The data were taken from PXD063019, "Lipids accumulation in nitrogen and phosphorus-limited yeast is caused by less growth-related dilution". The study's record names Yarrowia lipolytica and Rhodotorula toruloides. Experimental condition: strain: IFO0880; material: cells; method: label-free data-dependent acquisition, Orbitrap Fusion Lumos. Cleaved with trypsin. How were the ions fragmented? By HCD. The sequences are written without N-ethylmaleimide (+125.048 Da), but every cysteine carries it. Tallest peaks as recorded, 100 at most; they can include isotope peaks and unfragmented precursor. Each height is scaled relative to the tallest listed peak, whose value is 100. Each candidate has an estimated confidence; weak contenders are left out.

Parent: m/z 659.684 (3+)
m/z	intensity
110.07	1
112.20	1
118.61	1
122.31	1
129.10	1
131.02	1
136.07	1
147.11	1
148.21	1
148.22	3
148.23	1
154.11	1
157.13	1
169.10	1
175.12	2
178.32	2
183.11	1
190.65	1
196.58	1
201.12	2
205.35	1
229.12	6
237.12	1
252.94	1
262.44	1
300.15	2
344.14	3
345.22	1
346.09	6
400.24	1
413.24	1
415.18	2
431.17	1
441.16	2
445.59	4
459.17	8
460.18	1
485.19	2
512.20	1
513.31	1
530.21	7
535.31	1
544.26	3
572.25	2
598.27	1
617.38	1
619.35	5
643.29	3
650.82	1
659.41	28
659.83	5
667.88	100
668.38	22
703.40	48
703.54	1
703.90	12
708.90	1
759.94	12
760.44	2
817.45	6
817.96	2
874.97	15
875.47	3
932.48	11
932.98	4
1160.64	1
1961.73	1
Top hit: IDDDLAPPATQLRPEAVR [0.99]
PTMs: none
Chemical formula: C85H141N25O29
Bonds covered: 10 of 17
Residues whose order the peaks leave open: P8-A9, T10-E15, A16-V17
Peak identities: y12²⁺ (667.88), y13²⁺ (703.40), y12²⁺+i (668.38), y16²⁺ (874.97), y13²⁺+i (703.90), y14²⁺ (759.94), y17²⁺ (932.48), b4 (459.17), y15²⁺ (817.45), b2 (229.12), internal DDD (346.09), y11²⁺ (619.35), y17²⁺+i (932.98), a5 (544.26), b3 (344.14), y16²⁺+i (875.47), b6 (643.29), b5 (572.25), y14²⁺+i (760.44), a2 (201.12), y1 (175.12), y15²⁺+i (817.96), b4-H2O (441.16), internal DLA (300.15), internal DDLA (415.18), y3 (345.22), a4 (431.17), y9²⁺ (535.31), internal AP (169.10)